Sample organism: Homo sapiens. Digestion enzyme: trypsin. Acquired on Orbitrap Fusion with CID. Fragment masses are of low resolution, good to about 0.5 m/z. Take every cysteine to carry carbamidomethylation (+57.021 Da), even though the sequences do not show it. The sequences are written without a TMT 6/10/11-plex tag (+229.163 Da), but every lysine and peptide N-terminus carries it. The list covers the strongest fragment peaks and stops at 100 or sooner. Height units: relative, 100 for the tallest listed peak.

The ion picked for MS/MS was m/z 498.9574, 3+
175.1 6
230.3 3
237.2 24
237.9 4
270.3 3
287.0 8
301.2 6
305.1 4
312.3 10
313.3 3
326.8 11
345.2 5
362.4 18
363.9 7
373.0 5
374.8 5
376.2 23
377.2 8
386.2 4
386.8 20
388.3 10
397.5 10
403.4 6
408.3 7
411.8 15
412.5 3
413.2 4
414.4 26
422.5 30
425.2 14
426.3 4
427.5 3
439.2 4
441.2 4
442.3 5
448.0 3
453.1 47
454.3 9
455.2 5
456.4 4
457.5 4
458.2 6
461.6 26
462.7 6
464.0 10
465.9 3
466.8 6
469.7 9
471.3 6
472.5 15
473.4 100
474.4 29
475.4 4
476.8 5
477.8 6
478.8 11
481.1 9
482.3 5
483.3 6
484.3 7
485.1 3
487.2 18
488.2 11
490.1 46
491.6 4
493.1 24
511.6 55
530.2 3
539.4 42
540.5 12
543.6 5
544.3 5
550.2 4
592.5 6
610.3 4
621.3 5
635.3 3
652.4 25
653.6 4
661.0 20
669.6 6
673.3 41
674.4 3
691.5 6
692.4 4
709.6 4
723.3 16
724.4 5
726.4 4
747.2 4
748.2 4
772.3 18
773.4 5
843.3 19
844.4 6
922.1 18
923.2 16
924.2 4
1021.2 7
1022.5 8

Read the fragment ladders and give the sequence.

Converting the precursor at m/z 498.9574 (3+) to neutral mass gives 1493.850 Da.

y series from the C-terminal end, starting value H2O + H+ (19.018):
y1 175.1: +156.1 = R
y2 312.3: +137.2 = H
y3 425.2: +112.9 = L/I
y4 539.4: +114.2 = N
y5 652.4: +113.0 = L/I
y6 723.3: +70.9 = A
What remains between the final y ion and the whole peptide (MH+)? 771.6 = a gap, left open

The b ions, taken from the N-terminus, build up from a proton (1.007):
b1 301.2: +300.2 = A with the terminal +229.16
b2 414.4: +113.2 = L/I
b ion 673.3: +258.9 = maybe C(+57.02) + V, or M + Q; order not shown
b ion 772.3: +99.0 = V
b ion 843.3: +71.0 = A

That gives AL[258.9]VALNLHR; these steps do not settle the rest. Any L could be I.

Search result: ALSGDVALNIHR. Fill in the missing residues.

SGD weighs 259.080, for the gap of 258.9.
The peptide's calculated mass is 1493.852 Da.

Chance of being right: 99%
Peak annotations:
m/z 175.1: y1
m/z 301.2: b1
m/z 312.3: y2
m/z 362.4: y6 2+
m/z 386.8: b6 2+
m/z 411.8: y7 2+
m/z 414.4: b2
m/z 422.5: b7 2+
m/z 425.2: y3
m/z 426.3: y3 isotope
m/z 469.7: y8 2+ or b8-H2O 2+
m/z 473.4: a3
m/z 478.8: b8 2+
m/z 493.1: precursor-H2O 3+
m/z 539.4: y4
m/z 540.5: y4 isotope
m/z 652.4: y5
m/z 653.6: y5 isotope
m/z 661.0: b11 2+
m/z 673.3: b5
m/z 674.4: b5 isotope
m/z 723.3: y6
m/z 724.4: y6 isotope
m/z 772.3: b6
m/z 773.4: b6 isotope
m/z 843.3: b7
m/z 844.4: b7 isotope